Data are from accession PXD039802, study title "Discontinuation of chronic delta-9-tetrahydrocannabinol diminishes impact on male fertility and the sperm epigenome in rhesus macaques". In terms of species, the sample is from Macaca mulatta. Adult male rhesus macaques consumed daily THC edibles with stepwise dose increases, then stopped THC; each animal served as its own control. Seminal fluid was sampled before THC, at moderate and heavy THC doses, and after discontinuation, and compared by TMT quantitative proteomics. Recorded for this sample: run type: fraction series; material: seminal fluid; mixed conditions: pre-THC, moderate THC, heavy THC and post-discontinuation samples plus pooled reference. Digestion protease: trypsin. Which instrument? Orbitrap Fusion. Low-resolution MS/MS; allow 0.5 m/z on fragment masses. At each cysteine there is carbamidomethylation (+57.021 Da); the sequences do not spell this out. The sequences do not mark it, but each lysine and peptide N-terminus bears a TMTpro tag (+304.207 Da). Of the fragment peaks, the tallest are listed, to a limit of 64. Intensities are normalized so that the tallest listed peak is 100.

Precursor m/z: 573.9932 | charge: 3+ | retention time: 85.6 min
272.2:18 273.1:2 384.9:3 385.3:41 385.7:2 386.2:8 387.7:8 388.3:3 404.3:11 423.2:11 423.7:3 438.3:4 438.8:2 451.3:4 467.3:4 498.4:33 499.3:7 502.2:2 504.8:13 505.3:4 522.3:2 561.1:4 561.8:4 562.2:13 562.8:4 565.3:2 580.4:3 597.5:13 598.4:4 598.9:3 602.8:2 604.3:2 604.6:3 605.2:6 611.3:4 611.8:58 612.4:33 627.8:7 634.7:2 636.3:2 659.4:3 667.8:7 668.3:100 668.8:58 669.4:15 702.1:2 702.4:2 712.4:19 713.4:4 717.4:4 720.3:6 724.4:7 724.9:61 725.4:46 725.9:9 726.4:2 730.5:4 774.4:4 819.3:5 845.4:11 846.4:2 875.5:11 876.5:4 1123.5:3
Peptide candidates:
1. VPSEGAYDVILPR - 99%
Calculated monoisotopic mass: 1718.9528 Da | Precursor mass error: +2.9 ppm | Matched intensity: 63% | Backbone bonds with an ion: 9 of 12 | Precursor neutral mass: 1718.958 Da | Order taken from the database: P2-E4, P12-R13
Peak annotations: y_2 at 272.2; y_3 at 385.3; y_4 at 498.4; y_5 at 597.5; y_6 at 712.4; y_7 at 875.5; y_7(2+) at 438.3; y_9(2+) at 502.2; b_1 at 404.3; b_4 at 717.4; b_5 at 774.4; b_5(2+) at 387.7; b_6 at 845.4; b_6(2+) at 423.2; b_7(2+) at 504.8; b_8 at 1123.5; b_8(2+) at 562.2; b_9(2+) at 611.8; b_10(2+) at 668.3; b_11(2+) at 724.9; y_5-17 at 580.4; b_9-18(2+) at 602.8; y_4 13C at 499.3; y_5 13C at 598.4; y_6 13C at 713.4; b_6 13C at 846.4; y_7 13C at 876.5